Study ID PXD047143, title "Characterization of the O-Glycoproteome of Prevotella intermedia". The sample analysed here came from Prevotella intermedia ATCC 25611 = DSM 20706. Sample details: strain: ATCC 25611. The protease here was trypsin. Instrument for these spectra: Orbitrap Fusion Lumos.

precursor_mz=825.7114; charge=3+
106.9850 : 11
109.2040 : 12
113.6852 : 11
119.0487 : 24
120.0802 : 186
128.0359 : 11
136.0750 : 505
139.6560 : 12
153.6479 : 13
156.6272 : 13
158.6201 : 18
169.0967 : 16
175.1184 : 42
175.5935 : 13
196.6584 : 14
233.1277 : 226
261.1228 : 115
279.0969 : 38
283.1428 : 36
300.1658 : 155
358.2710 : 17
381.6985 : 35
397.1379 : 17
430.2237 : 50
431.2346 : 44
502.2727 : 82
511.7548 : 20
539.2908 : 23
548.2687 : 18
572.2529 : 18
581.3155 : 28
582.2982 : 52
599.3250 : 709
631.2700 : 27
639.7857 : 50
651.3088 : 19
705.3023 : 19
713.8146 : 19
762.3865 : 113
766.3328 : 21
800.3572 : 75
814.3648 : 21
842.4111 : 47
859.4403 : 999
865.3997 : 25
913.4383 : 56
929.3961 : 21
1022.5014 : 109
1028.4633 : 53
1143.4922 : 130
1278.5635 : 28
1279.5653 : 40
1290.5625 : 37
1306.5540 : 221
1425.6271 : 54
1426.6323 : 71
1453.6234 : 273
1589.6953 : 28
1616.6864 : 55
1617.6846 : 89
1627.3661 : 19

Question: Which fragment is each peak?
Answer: 175.1184 (y1), 431.2346 (y4), 502.2727 (y5), 599.3250 (y6), 300.1658 (y6²⁺), 762.3865 (y7), 381.6985 (y7²⁺), 859.4403 (y8), 430.2237 (y8²⁺), 1022.5014 (y9), 511.7548 (y9²⁺), 279.0969 (b2), 800.3572 (b7), 913.4383 (b8), 1028.4633 (b9), 1143.4922 (b10), 572.2529 (b10²⁺), 1306.5540 (b11), 1453.6234 (b12), 1616.6864 (b13), 582.2982 (y6-NH3), 842.4111 (y8-NH3), 1278.5635 (a11), 1425.6271 (a12), 169.0967 (int PA), 233.1277 (int YP-CO), 261.1228 (int YP), 120.0802 (imm F), 136.0750 (imm Y), 1279.5653 (a11 M+1), 1426.6323 (a12 M+1), 1617.6846 (b13 M+1)

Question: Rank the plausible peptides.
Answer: YDVDGLHIDDYFYPYPAAGQR
Reliability: near certain, 99%

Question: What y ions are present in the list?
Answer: y1, y4, y5, y6, y7, y8 and y9.